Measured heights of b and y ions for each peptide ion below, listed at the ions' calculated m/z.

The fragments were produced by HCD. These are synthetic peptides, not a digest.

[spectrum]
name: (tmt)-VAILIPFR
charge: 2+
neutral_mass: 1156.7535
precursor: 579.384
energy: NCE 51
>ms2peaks
175.119;56.0 [y1]
322.187;3.0 [y2]
329.239;46.0 [b1]
400.276;100.0 [b2]
419.240;23.0 [y3]
513.360;83.0 [b3]
532.324;5.0 [y4]
626.444;27.0 [b4]
645.408;3.0 [y5]
739.528;1.0 [b5]
758.492;2.0 [y6]
829.529;4.0 [y7]

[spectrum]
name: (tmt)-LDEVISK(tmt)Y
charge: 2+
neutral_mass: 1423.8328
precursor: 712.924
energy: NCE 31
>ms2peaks
343.254;40.0 [b1]
458.281;100.0 [b2]
539.339;20.0 [y2]
587.324;40.0 [b3]
622.387;80.0 [b7++]
626.371;40.0 [y3]
686.392;40.0 [b4]
739.455;40.0 [y4]
799.476;40.0 [b5]
838.524;20.0 [y5]
967.566;80.0 [y6]
1082.593;60.0 [y7]

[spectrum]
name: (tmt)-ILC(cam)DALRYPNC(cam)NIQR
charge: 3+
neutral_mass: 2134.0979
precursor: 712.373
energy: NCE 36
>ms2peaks
175.119;51.0 [y1]
303.178;8.0 [y2]
343.254;34.0 [b1]
451.219;12.0 [y7++]
456.338;17.0 [b2]
530.305;3.0 [y4]
532.751;4.0 [y8++]
536.313;30.0 [b7++]
610.801;4.0 [y9++]
616.369;7.0 [b3]
617.844;13.0 [b8++]
666.371;3.0 [b9++]
667.343;3.0 [y10++]
702.862;100.0 [y11++]
723.392;23.0 [b10++]
731.396;74.0 [b4]
760.375;3.0 [y12++]
802.433;31.0 [b5]
803.408;22.0 [b11++]
804.378;11.0 [y6]
840.391;7.0 [y13++]
860.429;52.0 [b12++]
896.933;33.0 [y14++]
901.431;59.0 [y7]
915.517;11.0 [b6]
916.971;15.0 [b13++]
981.000;28.0 [b14++]
1064.494;31.0 [y8]

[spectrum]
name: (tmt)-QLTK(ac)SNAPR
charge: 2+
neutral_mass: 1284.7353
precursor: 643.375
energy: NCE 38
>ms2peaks
175.119;37.0 [y1]
229.130;2.0 [y4++]
272.172;35.0 [y2]
343.209;17.0 [y3]
358.229;100.0 [b1]
371.737;5.0 [b4++]
415.253;6.0 [b5++]
457.252;9.0 [y4]
471.313;40.0 [b2]
507.793;24.0 [b7++]
544.284;18.0 [y5]
742.466;25.0 [b4]
815.437;30.0 [y7]
829.498;15.0 [b5]
928.521;45.0 [y8]
943.541;28.0 [b6]
1014.578;29.0 [b7]
1111.631;10.0 [b8]

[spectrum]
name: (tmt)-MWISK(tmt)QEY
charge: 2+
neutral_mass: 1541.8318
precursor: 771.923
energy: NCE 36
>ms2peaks
182.081;6.0 [y1]
361.211;100.0 [b1]
547.290;94.0 [b2]
552.836;20.0 [b5++]
616.865;25.0 [b6++]
660.374;64.0 [b3]
681.386;41.0 [b7++]
747.406;27.0 [b4]
796.440;32.0 [y4]
883.472;97.0 [y5]
996.556;49.0 [y6]
1182.636;46.0 [y7]

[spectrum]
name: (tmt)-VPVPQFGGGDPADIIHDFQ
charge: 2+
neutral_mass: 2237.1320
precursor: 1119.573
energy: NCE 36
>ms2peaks
147.076;7.0 [y1]
294.145;3.0 [y2]
329.239;100.0 [b1]
409.172;1.0 [y3]
426.291;20.0 [b2]
525.360;75.0 [b3]
546.231;45.0 [y4]
750.471;12.0 [b5]
772.399;4.0 [y6]
857.397;2.0 [y16++]
887.426;2.0 [y7]
897.540;7.0 [b6]
954.561;4.0 [b7]
973.004;2.0 [b17++]
1011.582;2.0 [b8]
1055.516;15.0 [y9]
1068.604;2.0 [b9]
1183.631;22.0 [b10]
1341.607;1.0 [y13]
1466.748;8.0 [b13]
1488.675;1.0 [y14]
1579.832;2.0 [b14]
1692.916;1.0 [b15]
1713.787;1.0 [y16]

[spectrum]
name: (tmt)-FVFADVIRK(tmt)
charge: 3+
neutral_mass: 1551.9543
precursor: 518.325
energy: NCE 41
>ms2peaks
372.768;100.0 [y4++]
376.276;61.0 [y1]
377.239;22.0 [b1]
476.307;32.0 [b2]
539.335;8.0 [y7++]
588.869;15.0 [y8++]
589.350;14.0 [b8++]
623.375;23.0 [b3]
694.413;9.0 [b4]
809.440;72.0 [b5]
908.508;10.0 [b6]
1021.592;4.0 [b7]
1077.662;7.0 [y7]

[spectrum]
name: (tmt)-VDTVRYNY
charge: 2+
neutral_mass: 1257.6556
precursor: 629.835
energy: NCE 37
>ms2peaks
182.081;9.0 [y1]
296.124;14.0 [y2]
329.239;26.0 [b1]
400.745;55.0 [b5++]
444.266;90.0 [b2]
459.187;3.0 [y3]
482.277;8.0 [b6++]
539.298;27.0 [b7++]
545.313;100.0 [b3]
615.289;8.0 [y4]
644.382;48.0 [b4]
714.357;8.0 [y5]
800.483;1.0 [b5]
815.405;85.0 [y6]
930.432;38.0 [y7]
963.546;2.0 [b6]

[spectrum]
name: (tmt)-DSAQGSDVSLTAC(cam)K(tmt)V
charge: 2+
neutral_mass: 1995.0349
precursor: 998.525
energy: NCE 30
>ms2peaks
345.197;61.0 [b1]
432.229;32.0 [b2]
475.344;25.0 [y2]
503.266;45.0 [b3]
631.325;52.0 [b4]
635.375;41.0 [y3]
688.346;17.0 [b5]
706.412;39.0 [y4]
747.395;6.0 [y12++]
775.378;15.0 [b6]
807.460;45.0 [y5]
890.405;100.0 [b7]
920.544;22.0 [y6]
939.985;61.0 [b14++]
1007.576;49.0 [y7]
1076.506;24.0 [b9]
1106.644;51.0 [y8]
1189.590;16.0 [b10]
1221.671;11.0 [y9]
1290.637;16.0 [b11]
1308.703;10.0 [y10]
1361.675;8.0 [b12]
1365.724;27.0 [y11]
1493.783;11.0 [y12]
1521.705;5.0 [b13]
1564.820;8.0 [y13]
1651.852;17.0 [y14]

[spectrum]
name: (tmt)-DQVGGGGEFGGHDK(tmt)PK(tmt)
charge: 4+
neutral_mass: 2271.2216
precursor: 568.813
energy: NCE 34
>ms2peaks
345.197;7.0 [b1]
361.562;18.0 [y5+++]
376.276;6.0 [y1]
380.569;10.0 [y6+++]
399.577;20.0 [y7+++]
415.797;36.0 [y3++]
448.599;48.0 [y8+++]
473.256;36.0 [b2]
473.328;48.0 [y2]
491.614;5.0 [y9+++]
510.621;14.0 [y10+++]
529.628;10.0 [y11+++]
541.840;23.0 [y5++]
548.635;8.0 [y12+++]
567.642;14.0 [y13+++]
570.351;27.0 [y6++]
572.324;22.0 [b3]
598.861;100.0 [y7++]
600.641;12.0 [b14+++]
629.346;17.0 [b4]
664.315;3.0 [b12++]
672.395;62.0 [y8++]
686.367;14.0 [b5]
721.829;9.0 [b13++]
736.917;9.0 [y9++]
743.389;15.0 [b6]
765.427;8.0 [y10++]
793.938;8.0 [y11++]
800.410;25.0 [b7]
822.449;10.0 [y12++]
830.586;3.0 [y3]
850.960;24.0 [y13++]
929.453;48.0 [b8]
1076.521;4.0 [b9]
1133.542;2.0 [b10]
1190.564;5.0 [b11]

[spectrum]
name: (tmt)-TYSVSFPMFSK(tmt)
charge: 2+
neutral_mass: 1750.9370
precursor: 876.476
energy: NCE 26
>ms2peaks
331.218;26.0 [b1]
376.276;35.0 [y1]
463.308;19.0 [y2]
494.281;23.0 [b2]
581.313;20.0 [b3]
610.376;13.0 [y3]
680.382;37.0 [b4]
741.417;5.0 [y4]
767.414;38.0 [b5]
838.469;100.0 [y5]
914.482;52.0 [b6]
985.538;20.0 [y6]
1072.570;44.0 [y7]
1142.575;8.0 [b8]
1171.638;11.0 [y8]
1258.670;17.0 [y9]
1289.644;7.0 [b9]
1376.676;8.0 [b10]
1421.734;17.0 [y10]